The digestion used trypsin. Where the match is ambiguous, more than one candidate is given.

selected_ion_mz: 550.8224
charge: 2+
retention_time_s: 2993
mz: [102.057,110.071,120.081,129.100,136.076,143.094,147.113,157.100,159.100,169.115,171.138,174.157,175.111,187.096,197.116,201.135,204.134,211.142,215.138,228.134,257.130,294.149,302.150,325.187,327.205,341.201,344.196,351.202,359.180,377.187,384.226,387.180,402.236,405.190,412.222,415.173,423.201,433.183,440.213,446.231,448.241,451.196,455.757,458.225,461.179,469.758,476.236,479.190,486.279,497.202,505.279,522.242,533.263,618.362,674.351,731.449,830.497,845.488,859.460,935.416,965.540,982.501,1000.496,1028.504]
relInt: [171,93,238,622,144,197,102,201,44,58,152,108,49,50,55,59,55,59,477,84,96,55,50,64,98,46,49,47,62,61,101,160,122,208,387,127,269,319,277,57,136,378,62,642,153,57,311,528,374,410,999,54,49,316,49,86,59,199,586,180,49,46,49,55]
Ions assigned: y5 (505.279), a2 (129.100), y6 (618.362), imm. F (120.081), b2 (157.100), y8 (845.488), y1 (147.113), internal-VNI (327.205), y7 (731.449), y2 (204.134), internal-PGF (302.150), y3 (351.202)
ID: GVVNIIPGFGK
Confidence: probable, 90%
PTMs: none
Elemental formula: C52H85N13O13
Intensity explained: 26%
Stretches of unproven order: G1-V2, P7-G8